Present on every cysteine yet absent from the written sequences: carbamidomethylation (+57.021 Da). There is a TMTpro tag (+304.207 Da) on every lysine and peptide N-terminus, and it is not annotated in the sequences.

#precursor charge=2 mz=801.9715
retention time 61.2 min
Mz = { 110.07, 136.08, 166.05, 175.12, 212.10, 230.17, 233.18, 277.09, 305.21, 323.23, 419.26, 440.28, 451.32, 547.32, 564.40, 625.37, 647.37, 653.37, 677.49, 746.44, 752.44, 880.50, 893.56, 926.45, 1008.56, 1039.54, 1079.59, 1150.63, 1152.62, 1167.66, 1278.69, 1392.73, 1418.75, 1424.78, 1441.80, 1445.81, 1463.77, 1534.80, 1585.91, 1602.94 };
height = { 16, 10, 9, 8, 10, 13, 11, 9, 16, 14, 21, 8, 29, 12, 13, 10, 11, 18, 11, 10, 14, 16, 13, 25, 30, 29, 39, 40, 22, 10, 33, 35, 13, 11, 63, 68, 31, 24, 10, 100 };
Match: NQYSELLK (99%)
Monoisotopic mass: 1601.9274 Da; Mass error: +0.7 ppm; Matched intensity: 35%; Bonds covered: 6 of 7; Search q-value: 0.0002; Protein match: Ecotropic viral integration site 5-like (Evi5l, A0A0G2K1A4); Residues: 143-150; Protein's organism: Rattus norvegicus; Neutral mass: 1601.928 Da; Order taken from the database: S4-E5
Interpreted peaks: 1602.94 [prec], 451.32 [y1], 1039.54 [b6], 926.45 [b5], 1152.62 [b7], 419.26 [b1], 305.21 [tag ion], 893.56 [y5], 564.40 [y2], 547.32 [b2], 677.49 [y3], 136.08 [immonium Y], 1167.66 [y7-NH3]

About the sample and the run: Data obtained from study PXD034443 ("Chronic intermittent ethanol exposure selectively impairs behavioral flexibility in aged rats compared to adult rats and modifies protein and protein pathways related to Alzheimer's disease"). The sample was prepared from Rattus norvegicus. Sample details: material: hippocampus; time: aged (70 weeks old at start); tmt mix: ethanol gavage and water gavage rats; fraction: 4. Digestion enzyme: trypsin. Instrument = Q Exactive HF.